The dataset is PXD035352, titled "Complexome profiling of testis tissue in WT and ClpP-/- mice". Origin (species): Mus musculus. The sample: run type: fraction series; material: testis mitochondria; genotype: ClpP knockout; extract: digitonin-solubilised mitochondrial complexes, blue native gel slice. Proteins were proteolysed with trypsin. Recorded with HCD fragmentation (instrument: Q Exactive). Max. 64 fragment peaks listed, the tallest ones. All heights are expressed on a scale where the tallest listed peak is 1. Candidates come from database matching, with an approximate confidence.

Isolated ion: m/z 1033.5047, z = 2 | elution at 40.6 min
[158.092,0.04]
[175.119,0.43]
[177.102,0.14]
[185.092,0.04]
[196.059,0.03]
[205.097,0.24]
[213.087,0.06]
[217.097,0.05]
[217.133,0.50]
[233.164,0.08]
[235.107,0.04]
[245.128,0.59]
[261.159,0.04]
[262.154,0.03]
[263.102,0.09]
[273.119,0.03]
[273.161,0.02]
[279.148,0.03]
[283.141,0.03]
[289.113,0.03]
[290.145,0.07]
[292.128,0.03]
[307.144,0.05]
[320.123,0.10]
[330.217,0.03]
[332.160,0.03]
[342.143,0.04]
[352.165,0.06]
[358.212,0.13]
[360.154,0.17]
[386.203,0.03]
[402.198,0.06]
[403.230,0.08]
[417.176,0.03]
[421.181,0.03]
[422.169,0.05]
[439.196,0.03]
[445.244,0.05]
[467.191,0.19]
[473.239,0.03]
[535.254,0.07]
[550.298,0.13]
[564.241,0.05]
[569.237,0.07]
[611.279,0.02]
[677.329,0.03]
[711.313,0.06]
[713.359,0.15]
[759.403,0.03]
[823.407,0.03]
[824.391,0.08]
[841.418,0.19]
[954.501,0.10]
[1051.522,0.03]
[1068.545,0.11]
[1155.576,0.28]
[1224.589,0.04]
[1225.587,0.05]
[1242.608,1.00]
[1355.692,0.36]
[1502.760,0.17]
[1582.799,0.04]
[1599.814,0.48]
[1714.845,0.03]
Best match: FGFDPFISSNIQYFLDR
Reliability: 0.99
Modified residues: none | Matched intensity: 91% | Backbone bonds with an ion: 15 of 16 | Taxon: Mus musculus | Measured neutral mass: 2064.995 Da | Residues the ladder does not order: F1-G2
Peak labels:
ion	m/z
y1-NH3	158.09
y1	175.12
a2	177.10
int DP-CO	185.09
b2	205.10
int DP	213.09
int PF-CO	217.13
int FI-CO	233.16
int FD-CO	235.11
int PF	245.13
int FI	261.16
int FD	263.10
y2-NH3	273.12
int SSN	289.11
y2	290.15
int QY	292.13
int GFD	320.12
b3	352.17
int PFI	358.21
int FDP	360.15
y3-NH3	386.20
int ISSN	402.20
y3	403.23
int GFDP	417.18
a4	439.20
int PFIS	445.24
b4	467.19
int DPFI	473.24
y4	550.30
b5	564.24
b6	711.31
y5	713.36
y6-H2O	823.41
b7	824.39
y6	841.42
y7	954.50
y8-NH3	1051.52
y8	1068.55
y9	1155.58
y10-H2O	1224.59
b11	1225.59
y10	1242.61
y11	1355.69
y12	1502.76
y13-NH3	1582.80
y13	1599.81
y14	1714.85